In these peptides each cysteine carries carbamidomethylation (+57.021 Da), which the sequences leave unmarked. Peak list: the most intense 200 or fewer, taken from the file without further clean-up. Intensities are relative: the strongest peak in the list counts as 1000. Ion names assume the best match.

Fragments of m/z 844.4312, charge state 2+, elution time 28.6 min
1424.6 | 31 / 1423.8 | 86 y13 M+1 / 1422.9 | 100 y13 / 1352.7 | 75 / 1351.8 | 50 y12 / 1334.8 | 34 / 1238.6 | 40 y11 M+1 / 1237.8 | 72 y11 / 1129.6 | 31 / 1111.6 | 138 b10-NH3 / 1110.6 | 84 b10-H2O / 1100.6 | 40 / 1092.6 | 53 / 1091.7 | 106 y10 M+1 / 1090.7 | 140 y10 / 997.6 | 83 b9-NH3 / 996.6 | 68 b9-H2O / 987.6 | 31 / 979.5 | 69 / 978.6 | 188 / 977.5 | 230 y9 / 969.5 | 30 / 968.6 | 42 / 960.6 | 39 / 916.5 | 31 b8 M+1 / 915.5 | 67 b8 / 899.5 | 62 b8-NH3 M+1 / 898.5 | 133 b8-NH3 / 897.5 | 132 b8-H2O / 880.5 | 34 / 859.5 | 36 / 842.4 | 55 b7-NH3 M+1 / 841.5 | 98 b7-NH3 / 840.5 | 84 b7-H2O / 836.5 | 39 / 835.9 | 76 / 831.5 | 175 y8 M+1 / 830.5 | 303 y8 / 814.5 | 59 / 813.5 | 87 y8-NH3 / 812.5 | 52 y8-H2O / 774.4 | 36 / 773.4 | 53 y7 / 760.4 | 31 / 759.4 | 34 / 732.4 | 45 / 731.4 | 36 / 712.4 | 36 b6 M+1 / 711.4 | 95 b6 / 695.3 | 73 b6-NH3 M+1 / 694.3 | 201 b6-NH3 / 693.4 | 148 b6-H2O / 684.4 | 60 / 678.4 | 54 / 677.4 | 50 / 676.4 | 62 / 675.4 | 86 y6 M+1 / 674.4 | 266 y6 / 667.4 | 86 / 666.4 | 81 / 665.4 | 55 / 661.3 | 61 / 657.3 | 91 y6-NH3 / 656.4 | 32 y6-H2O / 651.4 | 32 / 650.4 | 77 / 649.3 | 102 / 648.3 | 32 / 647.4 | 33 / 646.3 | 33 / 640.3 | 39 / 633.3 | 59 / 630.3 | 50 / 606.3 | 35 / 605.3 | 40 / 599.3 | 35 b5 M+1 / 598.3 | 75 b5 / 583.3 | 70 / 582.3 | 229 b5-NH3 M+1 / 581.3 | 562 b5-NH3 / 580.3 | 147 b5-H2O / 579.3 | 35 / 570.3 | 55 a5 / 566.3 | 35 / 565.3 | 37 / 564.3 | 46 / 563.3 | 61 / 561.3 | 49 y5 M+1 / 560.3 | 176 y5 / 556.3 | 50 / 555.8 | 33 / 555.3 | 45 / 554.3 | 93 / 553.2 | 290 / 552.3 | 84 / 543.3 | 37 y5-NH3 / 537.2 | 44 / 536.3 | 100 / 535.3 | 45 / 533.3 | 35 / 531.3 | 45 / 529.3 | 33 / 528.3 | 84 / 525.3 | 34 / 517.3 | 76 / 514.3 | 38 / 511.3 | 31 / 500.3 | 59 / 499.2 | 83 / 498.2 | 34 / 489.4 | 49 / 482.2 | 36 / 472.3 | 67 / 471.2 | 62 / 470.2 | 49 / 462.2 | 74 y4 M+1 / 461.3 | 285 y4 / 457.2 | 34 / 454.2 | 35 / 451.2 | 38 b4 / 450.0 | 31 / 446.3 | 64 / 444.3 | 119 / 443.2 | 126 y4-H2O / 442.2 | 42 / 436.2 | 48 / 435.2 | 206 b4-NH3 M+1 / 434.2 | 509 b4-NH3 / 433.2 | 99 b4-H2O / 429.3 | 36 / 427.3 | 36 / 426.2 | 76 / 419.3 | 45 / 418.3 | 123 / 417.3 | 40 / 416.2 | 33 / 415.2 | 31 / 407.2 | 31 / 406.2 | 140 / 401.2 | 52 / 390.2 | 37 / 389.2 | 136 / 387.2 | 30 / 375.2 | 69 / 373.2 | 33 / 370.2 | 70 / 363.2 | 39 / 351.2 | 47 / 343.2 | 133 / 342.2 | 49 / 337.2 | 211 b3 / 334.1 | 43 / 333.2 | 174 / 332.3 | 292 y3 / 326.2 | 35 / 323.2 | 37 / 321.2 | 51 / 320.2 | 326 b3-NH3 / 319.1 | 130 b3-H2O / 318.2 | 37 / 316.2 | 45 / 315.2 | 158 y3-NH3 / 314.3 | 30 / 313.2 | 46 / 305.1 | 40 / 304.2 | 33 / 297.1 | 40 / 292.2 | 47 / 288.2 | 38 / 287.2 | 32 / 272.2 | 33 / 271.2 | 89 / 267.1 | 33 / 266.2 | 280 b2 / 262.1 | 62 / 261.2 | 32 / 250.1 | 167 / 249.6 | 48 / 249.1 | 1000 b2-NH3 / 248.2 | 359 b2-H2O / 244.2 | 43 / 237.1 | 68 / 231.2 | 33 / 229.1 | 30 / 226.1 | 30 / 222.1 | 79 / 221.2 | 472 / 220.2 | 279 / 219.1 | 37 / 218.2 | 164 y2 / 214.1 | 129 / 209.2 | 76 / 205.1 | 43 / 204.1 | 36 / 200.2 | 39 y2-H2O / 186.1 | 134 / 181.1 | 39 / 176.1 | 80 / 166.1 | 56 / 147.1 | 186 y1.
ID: QHANFLFGVNVENAK
P(correct): 99%
Modified residues: none; Elemental formula: C76H114N22O22; Theoretical neutral mass: 1686.8478 Da; Precursor error: +0.0 ppm; Matched intensity: 52%; Cleavages seen: 13 of 14; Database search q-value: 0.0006; Protein: Small ribosomal subunit protein uS3c (rps3, Q08365); Taxon: Chlamydomonas reinhardtii; Precursor neutral mass: 1686.848 Da

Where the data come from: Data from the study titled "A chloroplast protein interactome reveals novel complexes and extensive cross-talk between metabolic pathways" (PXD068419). The sample is from Chlamydomonas reinhardtii. The sample: material: cells; genotype: expressing Venus-3xFLAG-tagged chloroplast protein; treatment: anti-FLAG affinity purification; medium: TP medium, air bubbling, 150 umol photons m-2 s-1 light; extract: FLAG pull-down eluate, in-gel tryptic digest. Digest: trypsin. The instrument was Orbitrap Fusion Lumos. Fragment m/z values are accurate only to about 0.5.